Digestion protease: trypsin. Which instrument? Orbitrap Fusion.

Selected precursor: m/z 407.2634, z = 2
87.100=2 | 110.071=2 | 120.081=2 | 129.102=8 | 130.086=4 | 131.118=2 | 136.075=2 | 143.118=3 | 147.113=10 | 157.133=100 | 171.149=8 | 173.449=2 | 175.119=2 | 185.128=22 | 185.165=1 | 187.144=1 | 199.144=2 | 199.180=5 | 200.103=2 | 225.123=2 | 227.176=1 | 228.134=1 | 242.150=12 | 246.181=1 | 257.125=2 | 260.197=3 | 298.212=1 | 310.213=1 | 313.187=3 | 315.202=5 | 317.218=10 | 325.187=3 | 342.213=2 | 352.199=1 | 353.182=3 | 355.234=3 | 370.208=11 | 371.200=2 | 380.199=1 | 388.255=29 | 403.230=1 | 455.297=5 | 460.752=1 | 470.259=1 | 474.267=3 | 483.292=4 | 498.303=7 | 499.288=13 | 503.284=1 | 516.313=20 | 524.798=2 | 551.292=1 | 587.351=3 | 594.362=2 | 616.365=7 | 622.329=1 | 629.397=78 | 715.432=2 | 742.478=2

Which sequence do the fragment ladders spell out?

The precursor at m/z 407.2634 with charge 2+ has a neutral mass of 812.512 Da.

y ions: C-terminus first, starting mass water plus a proton (19.018):
y1 147.113: +128.095 = K
y2 260.197: +113.084 = L/I
y3 317.218: +57.021 = G
y4 388.255: +71.037 = A
y5 516.313: +128.058 = Q
y6 629.397: +113.084 = L/I
y7 742.478: +113.081 = L/I
Gap from the last y ion to MH+: 71.04 = A

Take a proton (1.007) as the start and read the b series from the N-terminus:
b2 185.128: +184.121 = possibly A + L/I (order not shown)
b3 298.212: +113.084 = L/I

The spectrum matches AIIQAGIK, whose calculated mass is 812.512 Da. Note that the steps do not separate L from I.

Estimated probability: 0.99
Annotated peaks:
147.11 → y1
260.20 → y2
317.22 → y3
388.26 → y4
516.31 → y5
629.40 → y6
315.20 → y6^2
742.48 → y7
185.13 → b2
298.21 → b3
129.10 → y1-H2O
130.09 → y1-NH3
499.29 → y5-NH3
157.13 → a2
199.18 → int II-CO
200.10 → int QA
227.18 → int II
242.15 → int IQ
257.13 → int QAG
313.19 → int IQA
355.23 → int IIQ
370.21 → int IQAG